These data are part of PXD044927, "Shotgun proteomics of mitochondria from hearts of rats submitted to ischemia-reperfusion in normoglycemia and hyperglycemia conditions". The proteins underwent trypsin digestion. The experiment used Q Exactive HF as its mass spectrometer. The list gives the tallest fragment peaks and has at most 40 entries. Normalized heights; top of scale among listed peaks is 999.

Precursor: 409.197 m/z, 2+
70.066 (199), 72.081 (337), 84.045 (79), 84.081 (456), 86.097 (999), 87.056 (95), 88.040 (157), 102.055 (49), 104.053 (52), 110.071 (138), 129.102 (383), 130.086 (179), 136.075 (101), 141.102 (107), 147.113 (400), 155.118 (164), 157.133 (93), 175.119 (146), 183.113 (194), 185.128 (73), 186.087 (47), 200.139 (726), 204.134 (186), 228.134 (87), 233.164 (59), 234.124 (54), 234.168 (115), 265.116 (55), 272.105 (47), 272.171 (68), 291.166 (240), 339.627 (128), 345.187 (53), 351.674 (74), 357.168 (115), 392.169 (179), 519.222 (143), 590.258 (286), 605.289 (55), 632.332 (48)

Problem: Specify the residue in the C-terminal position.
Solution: Lysine (K).

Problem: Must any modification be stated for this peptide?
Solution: Yes, report N-ethylmaleimide on C4.

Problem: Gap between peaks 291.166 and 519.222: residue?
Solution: The interval measures 228.056 and matches cysteine (C) with N-ethylmaleimide, residue mass 228.057.

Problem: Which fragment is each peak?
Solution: imm(K-NH3) at 84.08 | imm(L/I) at 86.10 | a_1 at 87.06 | y_1-H2O at 129.10 | y_1-NH3 at 130.09 | y_1 at 147.11 | internal-IA-CO at 157.13 | internal-IA at 185.13 | a_2 at 200.14 | y_2 at 204.13 | b_2 at 228.13 | y_3 at 291.17 | y_4 at 519.22 | y_5 at 590.26

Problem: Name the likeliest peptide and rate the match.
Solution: NIAC[Nethylmaleimide]SGK
Probability correct: 99%

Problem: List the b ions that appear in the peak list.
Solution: b2.

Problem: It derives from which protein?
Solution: Glycogen phosphorylase, brain form (Pygb, P53534), residues 805 to 811.

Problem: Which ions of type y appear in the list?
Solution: y1, y2, y3, y4 and y5.

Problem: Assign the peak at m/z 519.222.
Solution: The identity of the m/z 519.222 peak is y_4: the last 4 residues (CSGK), charge 1+.